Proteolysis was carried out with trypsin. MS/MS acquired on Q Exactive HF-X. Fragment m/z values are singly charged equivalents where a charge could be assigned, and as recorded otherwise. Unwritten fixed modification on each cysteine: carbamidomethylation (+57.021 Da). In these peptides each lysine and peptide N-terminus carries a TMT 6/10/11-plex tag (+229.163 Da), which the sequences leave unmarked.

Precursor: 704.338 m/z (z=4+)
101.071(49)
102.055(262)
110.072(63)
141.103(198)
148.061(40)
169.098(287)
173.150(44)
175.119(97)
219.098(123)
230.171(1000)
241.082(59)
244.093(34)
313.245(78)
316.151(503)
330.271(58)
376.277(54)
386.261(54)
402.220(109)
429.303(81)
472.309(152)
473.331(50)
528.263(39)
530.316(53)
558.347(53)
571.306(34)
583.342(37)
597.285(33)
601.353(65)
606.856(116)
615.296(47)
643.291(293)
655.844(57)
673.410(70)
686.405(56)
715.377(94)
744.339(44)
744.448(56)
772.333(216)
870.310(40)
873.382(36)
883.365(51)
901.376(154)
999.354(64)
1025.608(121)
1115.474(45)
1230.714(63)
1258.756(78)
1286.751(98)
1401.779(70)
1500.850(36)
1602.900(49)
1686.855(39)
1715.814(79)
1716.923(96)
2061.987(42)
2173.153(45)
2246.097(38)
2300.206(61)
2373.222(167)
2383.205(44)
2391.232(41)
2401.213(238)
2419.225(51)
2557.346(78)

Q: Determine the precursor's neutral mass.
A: Applying (m/z − 1.00728) × 4 yields 2813.323 Da.

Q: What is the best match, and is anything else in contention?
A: GDGS(+79.97)DEEVDGKADGAEAKPAE
Reliability: 99%

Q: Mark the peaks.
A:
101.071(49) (?)
102.055(262) (imm. E)
110.072(63) (?)
141.103(198) (?)
148.061(40) (y1)
169.098(287) (?)
173.150(44) (?)
175.119(97) (?)
219.098(123) (y2)
230.171(1000) (whole tag)
241.082(59) (?)
244.093(34) (int. ADG)
313.245(78) (?)
316.151(503) (y3)
330.271(58) (?)
376.277(54) (?)
386.261(54) (?)
402.220(109) (b2)
429.303(81) (?)
472.309(152) (?)
473.331(50) (?)
528.263(39) (b4-H3PO4)
530.316(53) (int. DGK)
558.347(53) (int. EAK)
571.306(34) (?)
583.342(37) (?)
597.285(33) (?)
601.353(65) (int. DGKA)
606.856(116) (?)
615.296(47) (?)
643.291(293) (b5-H3PO4)
655.844(57) (?)
673.410(70) (y4)
686.405(56) (?)
715.377(94) (?)
744.339(44) (?)
744.448(56) (y5)
772.333(216) (b6-H3PO4)
870.310(40) (b6)
873.382(36) (?)
883.365(51) (?)
901.376(154) (b7-H3PO4)
999.354(64) (b7)
1025.608(121) (?)
1115.474(45) (b9-H3PO4)
1230.714(63) (?)
1258.756(78) (?)
1286.751(98) (?)
1401.779(70) (?)
1500.850(36) (?)
1602.900(49) (?)
1686.855(39) (?)
1715.814(79) (b13-H3PO4)
1716.923(96) (y13)
2061.987(42) (?)
2173.153(45) (?)
2246.097(38) (?)
2300.206(61) (?)
2373.222(167) (?)
2383.205(44) (?)
2391.232(41) (?)
2401.213(238) (b18-H3PO4)
2419.225(51) (?)
2557.346(78) (?)

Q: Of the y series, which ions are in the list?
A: y1, y2, y3, y4, y5 and y13.

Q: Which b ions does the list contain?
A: b2, b6 and b7.

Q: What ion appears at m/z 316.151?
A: Identity of m/z 316.151: y3 - the last 3 residues (PAE), charge 1+.

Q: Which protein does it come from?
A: Myosin-9 (MYH9, P35579), residues 1940 to 1960.